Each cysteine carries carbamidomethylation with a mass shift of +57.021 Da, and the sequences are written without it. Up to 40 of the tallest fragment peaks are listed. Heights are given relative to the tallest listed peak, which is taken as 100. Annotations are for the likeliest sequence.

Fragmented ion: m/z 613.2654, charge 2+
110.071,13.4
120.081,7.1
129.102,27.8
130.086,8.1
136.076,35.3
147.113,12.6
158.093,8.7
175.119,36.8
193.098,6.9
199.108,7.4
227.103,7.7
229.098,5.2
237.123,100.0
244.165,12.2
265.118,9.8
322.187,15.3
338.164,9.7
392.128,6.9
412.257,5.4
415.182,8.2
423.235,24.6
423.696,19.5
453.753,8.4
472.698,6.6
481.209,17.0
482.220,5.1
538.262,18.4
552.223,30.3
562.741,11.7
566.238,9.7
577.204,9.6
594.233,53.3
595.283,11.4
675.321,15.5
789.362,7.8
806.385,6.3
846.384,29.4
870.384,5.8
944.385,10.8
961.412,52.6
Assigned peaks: y1 +R (175.12); y2 +F (322.19); y3 +T (423.24); y4 +D (538.26); y5 +H (675.32); y5++ (338.16); y6 +N (789.36); y7 +G (846.38); y7++ (423.70); y8 +D (961.41); y8++ (481.21); y9++ +Y (562.74); b2 +TY (265.12); y1-NH3 (158.09); y7-NH3++ (415.18); y8-NH3 (944.39); y8-NH3++ (472.70); a2 (237.12); Imm-H (110.07); Imm-F (120.08); Imm-Y (136.08)
Candidate: TYDGNHDTFR
Confidence: secure, 99%
Elemental formula: C52H72N16O19
Calculated monoisotopic mass: 1224.5160 Da
Mass error: +0.2 ppm
Explained intensity: 66%
Backbone bonds with an ion: 9 of 9
Precursor neutral mass: 1224.516 Da
Stretches of unproven order: none

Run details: Sample: Homo sapiens. MS/MS fragmentation: HCD.